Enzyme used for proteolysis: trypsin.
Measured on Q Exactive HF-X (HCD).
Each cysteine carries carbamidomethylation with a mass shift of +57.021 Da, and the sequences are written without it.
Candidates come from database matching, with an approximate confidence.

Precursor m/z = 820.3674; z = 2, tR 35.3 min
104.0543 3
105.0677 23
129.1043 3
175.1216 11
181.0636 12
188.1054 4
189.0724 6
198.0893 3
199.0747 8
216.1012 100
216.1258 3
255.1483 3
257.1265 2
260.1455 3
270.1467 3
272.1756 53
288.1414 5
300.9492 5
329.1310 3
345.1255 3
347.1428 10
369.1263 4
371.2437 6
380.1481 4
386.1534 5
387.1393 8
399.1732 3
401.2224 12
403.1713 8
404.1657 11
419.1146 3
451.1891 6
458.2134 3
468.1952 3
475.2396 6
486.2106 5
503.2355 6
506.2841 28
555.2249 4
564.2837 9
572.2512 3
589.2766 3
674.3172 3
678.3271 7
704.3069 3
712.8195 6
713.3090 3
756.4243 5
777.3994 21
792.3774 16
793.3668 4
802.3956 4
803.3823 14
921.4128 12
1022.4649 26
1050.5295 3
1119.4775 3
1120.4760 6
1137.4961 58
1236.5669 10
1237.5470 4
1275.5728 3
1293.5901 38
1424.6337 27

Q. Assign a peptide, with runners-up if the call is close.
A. SQMGVDTENNYEPR (confident, 99%)

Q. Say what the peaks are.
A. b2 = 216.1012, y9 = 1137.4961, y2 = 272.1756, y11 = 1293.5901, y12 = 1424.6337, y8 = 1022.4649, y6 = 792.3774, y3 = 401.2224, y7 = 921.4128, b4 = 404.1657, y1 = 175.1216, b3 = 347.1428, y10 = 1236.5669, y4 = 564.2837, b2-NH3 = 199.0747, int MGVD = 403.1713, b4-NH3 = 387.1393, y5 = 678.3271, b5 = 503.2355, a5 = 475.2396, int MG = 189.0724, y9-NH3 = 1120.4760, y12++ = 712.8195, b5-NH3 = 486.2106, int MGV = 288.1414, b4-H2O = 386.1534, a2 = 188.1054, y2-NH3 = 255.1483, b2-H2O = 198.0893, y9-H2O = 1119.4775, imm. M = 104.0543, y12-NH3++ = 704.3069, y11-H2O = 1275.5728, b3-H2O = 329.1310

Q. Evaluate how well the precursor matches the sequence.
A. Theory gives m/z 820.3545; the error is then +15.8 ppm.

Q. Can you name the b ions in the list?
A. b2, b3, b4 and b5.

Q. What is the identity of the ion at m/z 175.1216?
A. The signal at m/z 175.1216 is annotated y1: the last residue (R), charge 1+.